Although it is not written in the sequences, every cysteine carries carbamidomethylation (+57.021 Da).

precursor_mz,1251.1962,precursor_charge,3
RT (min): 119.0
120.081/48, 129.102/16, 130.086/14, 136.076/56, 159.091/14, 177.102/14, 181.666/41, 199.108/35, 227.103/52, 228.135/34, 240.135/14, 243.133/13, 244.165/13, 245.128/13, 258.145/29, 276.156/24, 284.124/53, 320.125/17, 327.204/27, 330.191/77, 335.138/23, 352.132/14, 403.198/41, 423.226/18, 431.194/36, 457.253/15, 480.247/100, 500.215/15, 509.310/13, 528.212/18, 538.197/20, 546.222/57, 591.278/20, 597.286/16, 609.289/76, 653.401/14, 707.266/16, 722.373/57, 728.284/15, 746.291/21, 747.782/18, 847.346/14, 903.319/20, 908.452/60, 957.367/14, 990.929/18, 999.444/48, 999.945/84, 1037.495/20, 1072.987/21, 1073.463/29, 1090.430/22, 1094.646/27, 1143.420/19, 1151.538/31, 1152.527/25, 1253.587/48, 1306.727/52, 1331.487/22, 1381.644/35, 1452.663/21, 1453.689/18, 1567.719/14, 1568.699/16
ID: YGMADSYDEQGNYIFPEGFDAETNEWLEGFEK (confidence 99%)
Molecular formula: C169H227N37O59S
Calculated monoisotopic mass: 3750.5621 Da
Share of listed intensity explained: 60%
Bonds covered: 15 of 31
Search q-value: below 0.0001
Species: Mycobacterium tuberculosis
Stretches of unproven order: Y1-M3, A4-D5, S6-D8, E9-N12, Y13-I14, P16-D20, A21-T23, E31-K32
Interpreted peaks: 120.081 -> imm F; 129.102 -> y1-H2O; 130.086 -> y1-NH3; 136.076 -> imm Y; 159.091 -> imm W; 199.108 -> internal PE-CO; 227.103 -> internal PE; 243.133 -> internal LE; 245.128 -> internal FP; 258.145 -> y2-H2O; 276.156 -> y2; 284.124 -> internal PEG; 320.125 -> internal GFD; 335.138 -> internal GNY; 352.132 -> b3; 423.226 -> y3; 431.194 -> internal FPEG; 480.247 -> y4; 538.197 -> b5; 546.222 -> internal PEGFD; 591.278 -> y5-H2O; 609.289 -> y5; 722.373 -> y6; 903.319 -> b8; 908.452 -> y7; 990.929 -> y17-NH3++; 999.444 -> y17++; 999.945 -> y17++ isotope; 1037.495 -> y8; 1072.987 -> y18++; 1151.538 -> y9; 1331.487 -> b12; 1452.663 -> y12

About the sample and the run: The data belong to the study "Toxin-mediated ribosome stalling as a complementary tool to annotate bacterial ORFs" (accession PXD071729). Source species: Mycobacterium tuberculosis H37Rv. Cultures induced with anhydrotetracycline 36 h, labelled with azidohomoalanine 12 h; newly synthesized proteins captured on alkyne click-chemistry resin, on-column trypsin digestion; label-free LC-MS/MS on Orbitrap Eclipse. Digestion was done with trypsin. The instrument in this experiment was Orbitrap Eclipse.